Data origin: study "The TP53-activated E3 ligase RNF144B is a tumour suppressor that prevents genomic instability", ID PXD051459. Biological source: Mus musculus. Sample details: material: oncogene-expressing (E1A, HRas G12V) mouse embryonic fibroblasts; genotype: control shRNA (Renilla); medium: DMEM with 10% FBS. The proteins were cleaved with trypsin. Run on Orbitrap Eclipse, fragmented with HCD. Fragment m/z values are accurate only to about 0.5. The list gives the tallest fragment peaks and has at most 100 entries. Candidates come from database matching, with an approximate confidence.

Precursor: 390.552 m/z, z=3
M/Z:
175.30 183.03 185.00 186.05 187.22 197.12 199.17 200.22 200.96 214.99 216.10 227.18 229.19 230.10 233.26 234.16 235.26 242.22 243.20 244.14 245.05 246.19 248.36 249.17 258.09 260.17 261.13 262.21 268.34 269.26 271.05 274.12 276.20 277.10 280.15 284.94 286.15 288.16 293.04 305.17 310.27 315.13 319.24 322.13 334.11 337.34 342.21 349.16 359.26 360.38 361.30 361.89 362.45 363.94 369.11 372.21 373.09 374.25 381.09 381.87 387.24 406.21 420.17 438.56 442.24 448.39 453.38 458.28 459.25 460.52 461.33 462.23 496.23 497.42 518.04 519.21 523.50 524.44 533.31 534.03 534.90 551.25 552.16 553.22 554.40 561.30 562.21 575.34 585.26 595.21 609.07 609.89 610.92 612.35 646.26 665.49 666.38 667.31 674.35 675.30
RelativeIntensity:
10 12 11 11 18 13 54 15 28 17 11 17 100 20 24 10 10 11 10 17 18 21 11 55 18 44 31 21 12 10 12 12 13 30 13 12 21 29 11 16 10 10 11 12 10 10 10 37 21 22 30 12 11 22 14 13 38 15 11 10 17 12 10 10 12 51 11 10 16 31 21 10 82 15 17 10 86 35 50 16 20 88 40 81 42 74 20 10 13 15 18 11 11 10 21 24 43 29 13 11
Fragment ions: 305.17 -> y5(2+) | 349.16 -> y3 | 361.89 -> y6(2+) | 448.39 -> b4 | 496.23 -> y4 | 497.42 -> y4+i | 561.30 -> b5 | 562.21 -> b5+i | 674.35 -> b6
Shortlist:
1. RYAGLLFSSR, probability 99%
PTMs: none
Molecular formula: C53H84N16O14
Monoisotopic mass: 1168.6353 Da
Explained intensity: 14%
Backbone bonds with an ion: 4 of 9
Protein match: DNA polymerase delta catalytic subunit (Pold1, P52431)
Location: 806-815
Taxon: Mus musculus
Observed mass: 1168.634 Da